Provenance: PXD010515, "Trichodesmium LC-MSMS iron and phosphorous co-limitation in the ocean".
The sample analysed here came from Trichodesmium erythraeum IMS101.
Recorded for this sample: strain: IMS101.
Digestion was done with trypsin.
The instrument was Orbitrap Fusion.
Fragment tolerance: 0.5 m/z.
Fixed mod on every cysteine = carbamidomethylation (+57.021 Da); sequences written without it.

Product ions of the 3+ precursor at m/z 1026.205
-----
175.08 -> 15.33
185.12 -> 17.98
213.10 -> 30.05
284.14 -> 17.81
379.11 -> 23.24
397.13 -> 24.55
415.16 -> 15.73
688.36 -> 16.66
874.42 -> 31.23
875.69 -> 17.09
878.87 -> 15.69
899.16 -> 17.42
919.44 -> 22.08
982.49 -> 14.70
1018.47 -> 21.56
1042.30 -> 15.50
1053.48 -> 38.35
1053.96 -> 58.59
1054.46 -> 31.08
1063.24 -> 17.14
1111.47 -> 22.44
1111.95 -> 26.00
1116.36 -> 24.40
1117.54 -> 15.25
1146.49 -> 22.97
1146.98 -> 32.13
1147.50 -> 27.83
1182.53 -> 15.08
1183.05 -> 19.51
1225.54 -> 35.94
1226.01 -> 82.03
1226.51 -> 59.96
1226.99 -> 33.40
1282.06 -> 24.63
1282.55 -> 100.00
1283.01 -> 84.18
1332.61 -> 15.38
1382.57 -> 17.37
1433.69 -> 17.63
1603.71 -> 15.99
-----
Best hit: VITTVISAADAAGRFPSTSDLESVQGSIQR
Confidence: high
Mods: none; Share of listed intensity explained: 52%; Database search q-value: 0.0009; From protein: Phycobilisome protein (Tery_0996, Q117F0); Position in protein: 4-33; Order taken from the database: V1-I2, G13-R14, P16-D20, L21-E22, S23-V24, Q25-Q29
Fragment matches: {"1282.55": "y25++", "1226.01": "y24++", "1053.96": "y20++", "1146.98": "y22++", "874.42": "y8", "213.10": "b2", "397.13": "b4-H2O", "1116.36": "y10", "1111.47": "y21++", "1018.47": "y19++", "185.12": "a2", "1382.57": "y27++", "875.69": "y16++", "688.36": "y6", "1603.71": "y15", "415.16": "b4", "1042.30": "b11", "175.08": "y1", "1117.54": "y10 isotope", "1182.53": "y23++", "982.49": "y18++"}